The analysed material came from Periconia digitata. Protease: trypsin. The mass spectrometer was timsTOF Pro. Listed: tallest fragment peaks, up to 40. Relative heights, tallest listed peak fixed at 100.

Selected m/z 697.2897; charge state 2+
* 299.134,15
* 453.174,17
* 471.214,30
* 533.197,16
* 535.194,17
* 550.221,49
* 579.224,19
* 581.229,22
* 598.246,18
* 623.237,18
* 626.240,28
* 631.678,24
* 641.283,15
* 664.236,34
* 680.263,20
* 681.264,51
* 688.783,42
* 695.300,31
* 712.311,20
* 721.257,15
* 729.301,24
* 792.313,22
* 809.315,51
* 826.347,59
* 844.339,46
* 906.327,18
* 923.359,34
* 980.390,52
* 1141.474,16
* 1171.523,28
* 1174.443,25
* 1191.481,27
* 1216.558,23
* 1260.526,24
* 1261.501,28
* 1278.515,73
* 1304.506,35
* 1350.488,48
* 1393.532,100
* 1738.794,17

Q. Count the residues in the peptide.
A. A total of 14 residues.

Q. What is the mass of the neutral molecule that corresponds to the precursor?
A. Mass (neutral) 1392.565 Da, computed as (m/z − 1.00728) × 2.

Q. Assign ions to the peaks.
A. {"b13": 1278.515, "y9-H2O": 826.347, "b10": 980.390, "b8": 809.315, "b6": 681.264, "b5": 550.221, "prec-NH3 2+": 688.783, "b6-NH3": 664.236, "b9": 923.359, "y8-H2O": 695.300, "y5": 471.214, "b13-NH3": 1261.501, "b12": 1191.481, "b12-NH3": 1174.443, "b13-H2O": 1260.526, "b8-NH3": 792.313, "b9-NH3": 906.327, "b5-NH3": 533.197, "b7-NH3": 721.257, "y3-H2O": 299.134}

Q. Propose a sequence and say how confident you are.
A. NASYNMGANGPNSP, probability 0.99

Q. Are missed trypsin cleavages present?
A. Count: 0.

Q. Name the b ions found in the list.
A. b5, b6, b8, b9, b10, b12 and b13.

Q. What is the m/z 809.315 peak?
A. m/z 809.315 is identified as b8, representing the first 8 residues (NASYNMGA), charge 1+.